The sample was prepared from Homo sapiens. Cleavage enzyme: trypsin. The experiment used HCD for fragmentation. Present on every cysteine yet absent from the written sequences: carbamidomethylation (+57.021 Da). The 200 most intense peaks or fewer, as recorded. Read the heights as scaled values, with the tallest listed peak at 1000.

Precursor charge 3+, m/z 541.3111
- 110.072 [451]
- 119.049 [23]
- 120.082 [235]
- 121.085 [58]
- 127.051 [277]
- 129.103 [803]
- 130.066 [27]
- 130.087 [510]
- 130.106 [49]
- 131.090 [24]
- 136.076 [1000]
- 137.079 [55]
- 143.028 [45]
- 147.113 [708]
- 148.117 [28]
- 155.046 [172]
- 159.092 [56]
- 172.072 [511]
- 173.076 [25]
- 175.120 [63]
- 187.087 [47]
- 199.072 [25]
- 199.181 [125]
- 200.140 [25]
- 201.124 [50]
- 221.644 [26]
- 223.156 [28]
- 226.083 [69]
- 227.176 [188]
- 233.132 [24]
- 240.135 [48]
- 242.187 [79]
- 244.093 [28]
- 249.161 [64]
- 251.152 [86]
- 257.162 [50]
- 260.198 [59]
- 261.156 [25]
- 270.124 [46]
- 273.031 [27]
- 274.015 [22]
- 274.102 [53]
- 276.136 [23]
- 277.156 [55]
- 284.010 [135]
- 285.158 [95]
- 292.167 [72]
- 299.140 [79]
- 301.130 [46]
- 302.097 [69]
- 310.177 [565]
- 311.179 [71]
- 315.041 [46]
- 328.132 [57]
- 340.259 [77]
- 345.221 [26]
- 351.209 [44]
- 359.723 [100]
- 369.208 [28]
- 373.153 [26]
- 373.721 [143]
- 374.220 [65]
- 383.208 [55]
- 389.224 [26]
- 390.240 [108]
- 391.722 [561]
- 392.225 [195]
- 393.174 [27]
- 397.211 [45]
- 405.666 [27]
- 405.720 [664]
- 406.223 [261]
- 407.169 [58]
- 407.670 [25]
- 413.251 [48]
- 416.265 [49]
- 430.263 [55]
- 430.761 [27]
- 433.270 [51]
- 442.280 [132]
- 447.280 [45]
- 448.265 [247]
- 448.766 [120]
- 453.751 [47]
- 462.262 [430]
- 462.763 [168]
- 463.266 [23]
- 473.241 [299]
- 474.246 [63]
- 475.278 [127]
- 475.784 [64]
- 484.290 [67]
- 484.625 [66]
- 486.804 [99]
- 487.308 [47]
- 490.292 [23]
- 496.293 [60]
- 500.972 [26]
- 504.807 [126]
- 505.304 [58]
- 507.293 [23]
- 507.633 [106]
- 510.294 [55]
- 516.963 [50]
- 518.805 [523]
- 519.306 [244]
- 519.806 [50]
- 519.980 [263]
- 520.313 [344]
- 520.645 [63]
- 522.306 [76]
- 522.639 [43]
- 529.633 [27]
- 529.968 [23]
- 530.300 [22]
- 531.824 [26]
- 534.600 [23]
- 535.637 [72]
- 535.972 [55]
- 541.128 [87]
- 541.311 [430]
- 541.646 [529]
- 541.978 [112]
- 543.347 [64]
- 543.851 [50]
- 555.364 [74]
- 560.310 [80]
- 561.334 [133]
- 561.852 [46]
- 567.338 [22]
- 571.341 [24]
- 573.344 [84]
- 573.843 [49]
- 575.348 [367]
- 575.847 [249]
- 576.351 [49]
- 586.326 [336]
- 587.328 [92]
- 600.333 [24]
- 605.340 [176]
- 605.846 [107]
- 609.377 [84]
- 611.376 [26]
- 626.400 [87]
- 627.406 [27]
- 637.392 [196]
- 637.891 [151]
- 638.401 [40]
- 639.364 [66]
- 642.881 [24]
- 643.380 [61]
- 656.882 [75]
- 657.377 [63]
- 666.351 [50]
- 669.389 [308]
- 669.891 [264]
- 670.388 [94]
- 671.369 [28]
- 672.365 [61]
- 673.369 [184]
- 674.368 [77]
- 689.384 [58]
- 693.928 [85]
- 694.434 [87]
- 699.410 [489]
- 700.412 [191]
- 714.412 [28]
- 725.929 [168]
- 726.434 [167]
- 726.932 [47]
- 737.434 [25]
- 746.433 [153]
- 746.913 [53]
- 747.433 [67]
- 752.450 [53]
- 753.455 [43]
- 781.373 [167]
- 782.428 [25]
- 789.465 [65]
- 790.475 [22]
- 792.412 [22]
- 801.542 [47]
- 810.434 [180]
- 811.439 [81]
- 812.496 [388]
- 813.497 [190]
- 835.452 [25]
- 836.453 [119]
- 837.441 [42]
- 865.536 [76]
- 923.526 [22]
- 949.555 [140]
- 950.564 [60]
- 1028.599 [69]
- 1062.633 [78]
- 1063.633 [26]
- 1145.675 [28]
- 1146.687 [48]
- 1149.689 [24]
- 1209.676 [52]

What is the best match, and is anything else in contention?
GNLKM(+15.99)IHILLYYK [confident, 99%]

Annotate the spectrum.
147.11: y1 | 310.18: y2 | 473.24: y3 | 586.33: y4 | 699.41: y5 | 812.50: y6 | 949.56: y7 | 475.28: y7(2+) | 1062.63: y8 | 531.82: y8(2+) | 1209.68: y9 | 605.34: y9(2+) | 669.39: y10(2+) | 725.93: y11(2+) | 484.29: y11(3+) | 522.31: y12(3+) | 172.07: b2 | 285.16: b3 | 413.25: b4 | 673.37: b6 | 810.43: b7 | 405.72: b7(2+) | 462.26: b8(2+) | 518.81: b9(2+) | 1149.69: b10 | 575.35: b10(2+) | 656.88: b11(2+) | 129.10: y1-H2O | 130.09: y1-NH3 | 292.17: y2-H2O | 1145.68: y9-CH4SO | 573.34: y9-CH4SO(2+) | 637.39: y10-CH4SO(2+) | 693.93: y11-CH4SO(2+) | 155.05: b2-NH3 | 496.29: b5-CH4SO | 609.38: b6-CH4SO | 746.43: b7-CH4SO | 397.21: b7-NH3(2+) | 453.75: b8-NH3(2+) | 510.29: b9-NH3(2+) | 257.16: a3 | 519.98: precursor-CH4SO(3+) | 535.64: precursor-NH3(3+) | 541.31: precursor(3+) | 199.18: internal IL-CO | 223.16: internal IH-CO | 227.18: internal IL | 242.19: internal LK | 249.16: internal LY-CO | 251.15: internal IH | 277.16: internal LY | 340.26: internal ILL | 389.22: internal LKM(+15.99) | 390.24: internal LLY | 110.07: imm H | 136.08: imm Y | 130.11: y1-H2O+i | 131.09: y1-NH3+i | 137.08: imm Y+i | 148.12: y1+i | 173.08: b2+i | 311.18: y2+i | 406.22: b7(2+)+i | 462.76: b8(2+)+i | 463.27: b8(2+)+2i | 474.25: y3+i | 475.78: y7(2+)+i | 484.63: y11(3+)+i | 519.31: b9(2+)+i | 519.81: b9(2+)+2i | 520.31: precursor-CH4SO(3+)+i | 520.65: precursor-CH4SO(3+)+2i | 522.64: y12(3+)+i | 535.97: precursor-NH3(3+)+i | 541.65: precursor(3+)+i | 541.98: precursor(3+)+2i | 573.84: y9-CH4SO(2+)+i | 575.85: b10(2+)+i | 576.35: b10(2+)+2i | 587.33: y4+i | 605.85: y9(2+)+i | 637.89: y10-CH4SO(2+)+i | 669.89: y10(2+)+i | 670.39: y10(2+)+2i | 674.37: b6+i | 694.43: y11-CH4SO(2+)+i | 700.41: y5+i | 726.43: y11(2+)+i | 726.93: y11(2+)+2i | 747.43: b7-CH4SO+i | 811.44: b7+i | 813.50: y6+i | 950.56: y7+i | 1063.63: y8+i